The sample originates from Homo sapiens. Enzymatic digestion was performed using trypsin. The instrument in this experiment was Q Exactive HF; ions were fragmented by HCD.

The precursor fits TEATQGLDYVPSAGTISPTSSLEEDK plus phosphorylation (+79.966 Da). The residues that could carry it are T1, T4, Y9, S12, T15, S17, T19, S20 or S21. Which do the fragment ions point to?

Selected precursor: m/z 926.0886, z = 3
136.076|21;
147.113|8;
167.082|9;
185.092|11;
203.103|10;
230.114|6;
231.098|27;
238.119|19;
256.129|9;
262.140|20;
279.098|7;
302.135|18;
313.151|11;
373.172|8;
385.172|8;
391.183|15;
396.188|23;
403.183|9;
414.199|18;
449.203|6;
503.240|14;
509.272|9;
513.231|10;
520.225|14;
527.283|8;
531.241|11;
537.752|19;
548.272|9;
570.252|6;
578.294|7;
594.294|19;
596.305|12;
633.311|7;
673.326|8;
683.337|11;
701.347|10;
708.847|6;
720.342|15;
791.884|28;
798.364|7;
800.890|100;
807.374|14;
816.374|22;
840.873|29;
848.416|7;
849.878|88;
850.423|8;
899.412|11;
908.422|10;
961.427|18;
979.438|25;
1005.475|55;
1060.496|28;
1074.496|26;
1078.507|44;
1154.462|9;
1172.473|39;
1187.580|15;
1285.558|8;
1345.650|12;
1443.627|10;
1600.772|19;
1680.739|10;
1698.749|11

The site is S17: TEATQGLDYVPSAGTIS[+79.9663]PTSSLEEDK. The modification must be on S17, not on T15, to fit y10 at 1172.473 and y11 at 1285.558. With the modification on S17 there is a fit to y9^2+ at 503.240, y8 at 908.422 and y9 at 1005.475; with it on T19 there is not. The signal assigned to y9^2+ at 503.240, y7 at 807.374 and y9 at 1005.475 is compatible with S17 and not with S20.

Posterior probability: 99%
Interpreted peaks: y16-98^2+ (800.89); y16^2+ (849.88); y9 (1005.48); b10 (1078.51); y10 (1172.47); y16-18^2+ (840.87); b10-18 (1060.50); b2 (231.10); y10-98 (1074.50); b9 (979.44); b8 (816.37); Y immonium (136.08); y2 (262.14); y16-98 (1600.77); internal PSA-18 (238.12); y11-98^2+ (594.29); y10-98^2+ (537.75); b3 (302.14); internal QGLD (414.20); b9-18 (961.43); y6 (720.34); y11-98 (1187.58); y3 (391.18); y9^2+ (503.24); y7 (807.37); y4 (520.23); y13-98 (1345.65); b7-18 (683.34); internal PSAG (313.15); internal PS (185.09); y16 (1698.75); y17^2+ (899.41); b5 (531.24); a2 (203.10); b5-18 (513.23); y8 (908.42); y13 (1443.63); b7 (701.35); y16-18 (1680.74); y10-18 (1154.46); b4 (403.18); internal PSA (256.13); internal PS-18 (167.08); y1 (147.11); y11 (1285.56); y13-98^2+ (673.33); b4-18 (385.17); y17-98^2+ (850.42); y3-18 (373.17); internal PSAGTI (527.28); b8-18 (798.36); internal DY (279.10); y5 (633.31); y14-98^2+ (708.85); internal TQ (230.11); internal GLDY (449.20); b6-18 (570.25)